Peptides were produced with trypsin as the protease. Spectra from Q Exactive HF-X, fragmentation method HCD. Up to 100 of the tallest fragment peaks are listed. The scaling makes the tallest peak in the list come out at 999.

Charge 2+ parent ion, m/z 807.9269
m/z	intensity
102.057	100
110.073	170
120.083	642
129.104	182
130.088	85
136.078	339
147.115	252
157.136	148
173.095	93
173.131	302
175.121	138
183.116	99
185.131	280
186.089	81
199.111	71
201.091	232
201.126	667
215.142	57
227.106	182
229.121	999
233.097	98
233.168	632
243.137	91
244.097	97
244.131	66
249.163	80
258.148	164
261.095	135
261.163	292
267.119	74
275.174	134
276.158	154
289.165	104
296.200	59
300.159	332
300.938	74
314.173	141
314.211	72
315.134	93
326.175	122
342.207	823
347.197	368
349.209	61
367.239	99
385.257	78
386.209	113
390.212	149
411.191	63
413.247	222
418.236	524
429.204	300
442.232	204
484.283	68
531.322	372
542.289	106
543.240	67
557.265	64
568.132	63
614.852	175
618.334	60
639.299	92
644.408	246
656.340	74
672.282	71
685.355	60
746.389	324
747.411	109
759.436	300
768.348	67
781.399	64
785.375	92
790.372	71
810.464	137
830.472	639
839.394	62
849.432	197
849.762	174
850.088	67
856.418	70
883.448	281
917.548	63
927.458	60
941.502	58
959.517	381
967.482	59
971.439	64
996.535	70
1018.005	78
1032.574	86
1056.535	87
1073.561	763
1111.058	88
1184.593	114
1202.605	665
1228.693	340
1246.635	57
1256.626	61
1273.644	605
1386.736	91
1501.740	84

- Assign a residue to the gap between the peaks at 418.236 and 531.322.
  Spacing 113.086 -> leucine or isoleucine (L/I), residue mass 113.084.

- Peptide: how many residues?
  Length: 15 residues.

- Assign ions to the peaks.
  147.115 (y1 +K), 276.158 (y2 +E), 347.197 (y3 +A), 418.236 (y4 +A), 531.322 (y5 +L), 644.408 (y6 +I), 759.436 (y7 +D), 830.472 (y8 +A), 959.517 (y9 +E), 1073.561 (y10 +N), 1202.605 (y11 +E), 1273.644 (y12 +A), 1386.736 (y13 +L), 229.121 (b2 +ID), 342.207 (b3 +L), 413.247 (b4 +A), 542.289 (b5 +E), 656.340 (b6 +N), 785.375 (b7 +E), 856.418 (b8 +A), 971.439 (b9 +D), 129.104 (y1-H2O), 130.088 (y1-NH3), 258.148 (y2-H2O), 941.502 (y9-H2O), 1056.535 (y10-NH3), 1184.593 (y11-H2O), 1256.626 (y12-NH3), 685.355 (y13-NH3++), 768.348 (b7-NH3), 839.394 (b8-NH3), 201.126 (a2), 314.211 (a3), 157.136 (LA-CO internal), 173.095 (AE-CO internal), 185.131 (LA internal), 201.091 (AE internal), 244.097 (EN internal), 300.159 (DLA internal), 314.173 (LAE internal), 315.134 (AEN internal), 429.204 (DLAE internal), 102.057 (imm E)

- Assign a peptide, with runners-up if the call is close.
  IDLAENEADILAAEK
Reliability: very high

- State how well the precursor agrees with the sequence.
  That is an error of +15.1 ppm, since the calculated m/z is 807.9147.